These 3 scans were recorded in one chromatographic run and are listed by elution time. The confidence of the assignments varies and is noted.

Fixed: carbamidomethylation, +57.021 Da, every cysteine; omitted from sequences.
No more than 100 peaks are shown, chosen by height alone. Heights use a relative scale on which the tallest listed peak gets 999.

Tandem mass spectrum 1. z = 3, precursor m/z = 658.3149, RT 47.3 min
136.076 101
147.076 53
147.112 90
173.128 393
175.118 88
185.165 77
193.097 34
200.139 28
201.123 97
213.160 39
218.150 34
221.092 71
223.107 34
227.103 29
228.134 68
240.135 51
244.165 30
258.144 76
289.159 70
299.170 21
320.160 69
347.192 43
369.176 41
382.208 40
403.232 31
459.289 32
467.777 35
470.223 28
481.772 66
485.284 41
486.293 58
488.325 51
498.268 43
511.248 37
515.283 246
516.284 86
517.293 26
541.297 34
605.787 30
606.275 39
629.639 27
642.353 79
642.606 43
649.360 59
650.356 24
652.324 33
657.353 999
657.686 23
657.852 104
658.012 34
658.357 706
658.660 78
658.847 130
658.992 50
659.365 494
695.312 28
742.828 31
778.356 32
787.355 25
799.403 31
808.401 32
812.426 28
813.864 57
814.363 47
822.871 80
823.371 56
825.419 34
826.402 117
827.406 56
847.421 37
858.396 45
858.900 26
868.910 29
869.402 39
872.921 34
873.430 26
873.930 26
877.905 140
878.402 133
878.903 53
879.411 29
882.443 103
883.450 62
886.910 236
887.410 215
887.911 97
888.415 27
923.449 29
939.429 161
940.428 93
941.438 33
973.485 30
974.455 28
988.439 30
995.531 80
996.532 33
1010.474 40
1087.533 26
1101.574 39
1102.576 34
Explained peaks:
y1	147.112
y2	218.150
y5	459.289
y15^2	787.355
y16^2	822.871
y17^2	858.396
y18^2	886.910
b2	201.123
b3	258.144
y2-18	200.139
y14-18^2	742.828
y15-18^2	778.356
y16-18^2	813.864
y18-18^2	877.905
b3-18	240.135
b5-18	382.208
b18-18^2	869.402
a2	173.128
Imm-Y	136.076
y16-18^2 iso1	814.363
y16^2 iso1	823.371
y17^2 iso1	858.900
y18-18^2 iso1	878.402
y18-18^2 iso2	878.903
y18-18^2 iso3	879.411
y18^2 iso1	887.410
y18^2 iso2	887.911
y18^2 iso3	888.415
Sequence: SLGAAAEGVKDQYADGIAAK with a calcium ion in place of two protons (+37.947 Da) (unlocalised)
Posterior probability: 0.40

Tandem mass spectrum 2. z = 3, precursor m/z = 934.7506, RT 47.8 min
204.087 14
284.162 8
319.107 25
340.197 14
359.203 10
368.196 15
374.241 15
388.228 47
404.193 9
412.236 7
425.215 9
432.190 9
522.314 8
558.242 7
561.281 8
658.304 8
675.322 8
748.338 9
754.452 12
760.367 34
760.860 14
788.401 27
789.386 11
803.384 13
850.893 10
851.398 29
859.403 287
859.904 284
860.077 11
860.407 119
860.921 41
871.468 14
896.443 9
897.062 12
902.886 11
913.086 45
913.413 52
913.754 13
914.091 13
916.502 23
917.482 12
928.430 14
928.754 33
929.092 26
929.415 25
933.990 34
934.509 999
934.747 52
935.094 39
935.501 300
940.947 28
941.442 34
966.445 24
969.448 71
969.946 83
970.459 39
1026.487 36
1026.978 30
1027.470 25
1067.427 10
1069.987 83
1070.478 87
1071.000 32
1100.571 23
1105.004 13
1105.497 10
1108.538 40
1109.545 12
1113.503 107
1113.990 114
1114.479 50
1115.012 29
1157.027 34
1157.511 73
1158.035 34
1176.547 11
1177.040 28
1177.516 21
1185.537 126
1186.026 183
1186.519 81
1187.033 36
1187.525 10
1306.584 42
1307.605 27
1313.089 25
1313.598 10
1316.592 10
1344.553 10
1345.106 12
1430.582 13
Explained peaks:
y3	388.228
y7	803.384
y8	966.445
y11	1306.584
y13^2	760.367
y15^2	859.403
y16^2	940.947
y17^2	969.448
y18^2	1026.487
y19^2	1069.987
y20^2	1113.503
y21^2	1157.027
y22^2	1185.537
y26^2	1344.553
b5	432.190
b16^2	748.338
y15-17^2	850.893
y20-17^2	1105.004
y22-18^2	1176.547
y22-17^2	1177.040
b5-64	368.196
b6-64	425.215
b7-18	558.242
b12-17	1067.427
precursor-64^3	913.086
precursor-18^3	928.430
precursor-17^3	928.754
int. GGGM(ox)	319.107
y15-17^2 iso1	851.398
y15^2 iso1	859.904
y15^2 iso2	860.407
precursor-64^3 iso1	913.413
precursor-64^3 iso2	913.754
precursor-64^3 iso3	914.091
precursor-17^3 iso1	929.092
y16^2 iso1	941.442
y17^2 iso1	969.946
y20-17^2 iso1	1105.497
Sequence: LGGGM(ox)GSSSNGYPTGRPNEYGGWDVNR with an M+1 precursor
Posterior probability: 0.99

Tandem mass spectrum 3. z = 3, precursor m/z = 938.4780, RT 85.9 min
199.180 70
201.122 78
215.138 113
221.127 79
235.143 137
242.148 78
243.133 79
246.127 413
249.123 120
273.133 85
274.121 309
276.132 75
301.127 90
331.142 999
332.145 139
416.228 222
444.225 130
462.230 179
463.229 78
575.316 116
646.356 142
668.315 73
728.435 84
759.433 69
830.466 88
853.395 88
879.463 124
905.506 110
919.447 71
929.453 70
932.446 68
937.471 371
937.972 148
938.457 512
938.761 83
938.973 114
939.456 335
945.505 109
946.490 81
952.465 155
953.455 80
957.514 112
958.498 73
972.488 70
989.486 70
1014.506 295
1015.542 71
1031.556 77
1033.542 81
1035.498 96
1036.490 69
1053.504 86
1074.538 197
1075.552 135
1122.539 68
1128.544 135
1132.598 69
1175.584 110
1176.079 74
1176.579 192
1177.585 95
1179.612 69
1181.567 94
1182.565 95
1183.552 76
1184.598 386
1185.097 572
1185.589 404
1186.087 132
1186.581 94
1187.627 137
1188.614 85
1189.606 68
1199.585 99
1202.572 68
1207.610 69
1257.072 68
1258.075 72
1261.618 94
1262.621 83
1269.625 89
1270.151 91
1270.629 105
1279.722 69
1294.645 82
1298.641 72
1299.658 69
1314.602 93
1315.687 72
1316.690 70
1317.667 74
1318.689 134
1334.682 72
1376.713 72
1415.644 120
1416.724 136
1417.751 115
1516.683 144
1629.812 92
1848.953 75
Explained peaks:
y3	462.230
y4	575.316
y5	646.356
y6	759.433
y7	830.466
y8	945.505
y9	1074.538
y10	1187.627
y11	1315.687
y12	1416.724
y14	1629.812
y21^2	1184.598
y23^2	1269.625
b2	274.121
b3	331.142
b4	444.225
b11	1182.565
b22^2	1175.584
y11-17	1298.641
y24-17^2	1317.667
a2	246.127
a4	416.228
int. PNTAHF	668.315
b3 iso1	332.145
y3 iso1	463.229
b22^2 iso1	1176.079
b22^2 iso2	1176.579
y21^2 iso1	1185.097
y21^2 iso2	1185.589
y21^2 iso3	1186.087
y11 iso1	1316.690
Sequence: CLGIPNTAHFANVTQIEDALALWEK with an M+2 precursor
Posterior probability: 0.98

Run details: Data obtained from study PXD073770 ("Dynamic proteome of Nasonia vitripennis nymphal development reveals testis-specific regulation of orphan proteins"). In terms of species, the sample is from Nasonia vitripennis. The peptides result from digestion with trypsin. The instrument used was Q Exactive HF.